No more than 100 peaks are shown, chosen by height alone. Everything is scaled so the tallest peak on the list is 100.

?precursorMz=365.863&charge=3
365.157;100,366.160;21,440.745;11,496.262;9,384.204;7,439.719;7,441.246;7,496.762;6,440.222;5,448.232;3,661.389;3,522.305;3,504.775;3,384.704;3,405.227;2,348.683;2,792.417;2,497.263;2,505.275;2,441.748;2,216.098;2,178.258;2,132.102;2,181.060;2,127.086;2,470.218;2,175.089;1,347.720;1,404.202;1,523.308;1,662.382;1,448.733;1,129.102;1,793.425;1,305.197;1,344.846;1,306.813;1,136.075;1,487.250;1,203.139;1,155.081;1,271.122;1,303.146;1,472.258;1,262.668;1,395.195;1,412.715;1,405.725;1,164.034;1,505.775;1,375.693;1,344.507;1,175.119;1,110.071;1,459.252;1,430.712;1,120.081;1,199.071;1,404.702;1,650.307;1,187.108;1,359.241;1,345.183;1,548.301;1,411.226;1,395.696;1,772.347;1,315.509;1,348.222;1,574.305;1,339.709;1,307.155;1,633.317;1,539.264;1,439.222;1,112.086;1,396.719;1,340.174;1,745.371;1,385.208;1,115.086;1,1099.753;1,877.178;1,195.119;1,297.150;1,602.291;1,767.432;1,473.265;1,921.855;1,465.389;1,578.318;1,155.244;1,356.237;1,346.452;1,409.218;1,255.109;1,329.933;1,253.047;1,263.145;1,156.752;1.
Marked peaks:
mz,ion
112.086,immonium R-NH3
132.102,y(1)
136.075,immonium Y
199.071,b(2)-NH3
203.139,y(2)
216.098,b(2)
339.709,y(5)²⁺
359.241,y(3)
405.227,y(6)²⁺
405.725,y(6)²⁺ iso1
440.745,y(7)²⁺
441.246,y(7)²⁺ iso1
441.748,y(7)²⁺ iso2
496.262,y(8)-NH3²⁺
496.762,y(8)-NH3²⁺ iso1
497.263,y(8)-NH3²⁺ iso2
504.775,y(8)²⁺
505.275,y(8)²⁺ iso1
505.775,y(8)²⁺ iso2
522.305,y(4)
523.308,y(4) iso1
792.417,y(6)-NH3
793.425,y(6)-NH3 iso1
Top hit: SQAMRYRAL
P(correct): 99%
PTMs: none; Chemical formula: C46H78N16O13S; Backbone bonds with an ion: 8 of 8; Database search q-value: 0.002; From protein: General transcription factor 3C polypeptide 1 (GTF3C1, Q12789); Position in protein: 154-162; Species: Homo sapiens

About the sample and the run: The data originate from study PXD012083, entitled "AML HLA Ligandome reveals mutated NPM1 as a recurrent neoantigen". Sample source (organism): Homo sapiens. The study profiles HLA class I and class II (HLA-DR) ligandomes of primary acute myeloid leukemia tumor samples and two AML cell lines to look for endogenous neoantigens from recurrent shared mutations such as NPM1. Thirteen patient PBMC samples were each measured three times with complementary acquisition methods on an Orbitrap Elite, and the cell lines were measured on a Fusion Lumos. Experimental condition: clinical group: acute myeloid leukemia; extract: HLA-bound peptides (immunoprecipitation). Enzyme field: none; sample not digested. Fragmentation was done with HCD.